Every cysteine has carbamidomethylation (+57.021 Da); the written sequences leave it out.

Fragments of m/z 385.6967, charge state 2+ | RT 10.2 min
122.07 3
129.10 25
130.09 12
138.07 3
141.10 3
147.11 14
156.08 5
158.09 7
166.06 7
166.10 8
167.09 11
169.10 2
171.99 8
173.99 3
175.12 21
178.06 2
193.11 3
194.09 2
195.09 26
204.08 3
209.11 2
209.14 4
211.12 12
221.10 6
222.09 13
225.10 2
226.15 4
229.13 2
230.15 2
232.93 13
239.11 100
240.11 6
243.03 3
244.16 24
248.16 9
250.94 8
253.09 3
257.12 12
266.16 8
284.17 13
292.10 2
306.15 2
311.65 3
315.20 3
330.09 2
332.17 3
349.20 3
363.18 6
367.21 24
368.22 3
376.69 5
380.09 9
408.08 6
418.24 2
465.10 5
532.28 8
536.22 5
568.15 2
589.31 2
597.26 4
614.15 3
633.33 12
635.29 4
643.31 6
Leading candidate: HTNATAR 99%
Modifications: none
Chemical formula: C30H51N13O11
Mass error: -5.5 ppm
Explained intensity: 34%
Backbone bonds with an ion: 4 of 6
Species: Mus musculus
Residues whose order the peaks leave open: A4-A6
Annotated peaks: 175.12 -> y1 +R, 418.24 -> y4 +ATA, 532.28 -> y5 +N, 633.33 -> y6 +T, 239.11 -> b2 +HT, 158.09 -> y1-17, 229.13 -> y2-17, 221.10 -> b2-18, 211.12 -> a2, 376.69 -> precursor-18^2+, 240.11 -> b2 M+1

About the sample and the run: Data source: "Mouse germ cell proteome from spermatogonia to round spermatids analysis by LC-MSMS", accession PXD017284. The sample derives from Mus musculus. Sample details: material: male germ cells; fraction: fraction 1. Proteins were proteolysed with trypsin. Fragment spectra were generated by HCD and measured on Q Exactive HF.